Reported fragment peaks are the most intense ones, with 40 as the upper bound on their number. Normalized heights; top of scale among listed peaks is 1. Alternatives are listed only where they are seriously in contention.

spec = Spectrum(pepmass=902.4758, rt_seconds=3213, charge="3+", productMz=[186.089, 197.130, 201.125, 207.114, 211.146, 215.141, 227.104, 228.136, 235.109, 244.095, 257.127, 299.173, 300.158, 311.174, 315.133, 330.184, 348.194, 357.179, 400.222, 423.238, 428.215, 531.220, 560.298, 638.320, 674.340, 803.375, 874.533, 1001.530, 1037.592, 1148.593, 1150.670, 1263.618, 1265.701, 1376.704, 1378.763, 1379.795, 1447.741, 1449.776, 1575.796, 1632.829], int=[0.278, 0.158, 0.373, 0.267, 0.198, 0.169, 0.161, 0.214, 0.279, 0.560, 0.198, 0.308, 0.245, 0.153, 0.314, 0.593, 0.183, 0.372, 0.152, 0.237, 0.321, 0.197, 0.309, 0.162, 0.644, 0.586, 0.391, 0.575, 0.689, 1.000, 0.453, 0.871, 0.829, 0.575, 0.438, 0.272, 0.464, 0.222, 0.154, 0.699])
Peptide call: LSFAGGELANIGQALDFVVENHFTR, probability 0.99
Mods: none; Elemental formula: C122H185N33O37; Theoretical neutral mass: 2704.3609 Da; Bonds covered: 12 of 24; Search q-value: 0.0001; Neutral mass: 2704.406 Da; Order not shown by the fragments: L1-S2, A4-I11, V18-E20, F23-R25
Fragment annotation: 186.089 [internal AN], 201.125 [b2], 207.114 [internal SF-CO], 228.136 [internal NI], 235.109 [internal SF], 244.095 [internal EN], 257.127 [internal GQA], 299.173 [internal LAN], 300.158 [internal GEL], 315.133 [internal AGGE], 330.184 [b3-H2O], 348.194 [b3], 357.179 [internal GGEL], 423.238 [y3], 428.215 [internal ELAN], 560.298 [y4], 674.340 [y5], 1001.530 [y8], 1148.593 [y9], 1263.618 [y10], 1376.704 [y11], 1447.741 [y12], 1575.796 [y13], 1632.829 [y14]

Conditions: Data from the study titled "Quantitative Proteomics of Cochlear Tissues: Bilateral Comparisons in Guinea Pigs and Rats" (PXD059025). Organisms in this study: Rattus norvegicus and Cavia porcellus. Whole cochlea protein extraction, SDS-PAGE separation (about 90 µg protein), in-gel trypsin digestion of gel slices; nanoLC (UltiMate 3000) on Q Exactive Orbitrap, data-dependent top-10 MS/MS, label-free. Sample details: run type: fraction series; material: cochlea (whole tissue); health: healthy; extract: SDS-PAGE in-gel trypsin digest; fraction: gel slice 4. The proteins underwent trypsin digestion. Spectra were recorded on Q Exactive using HCD fragmentation.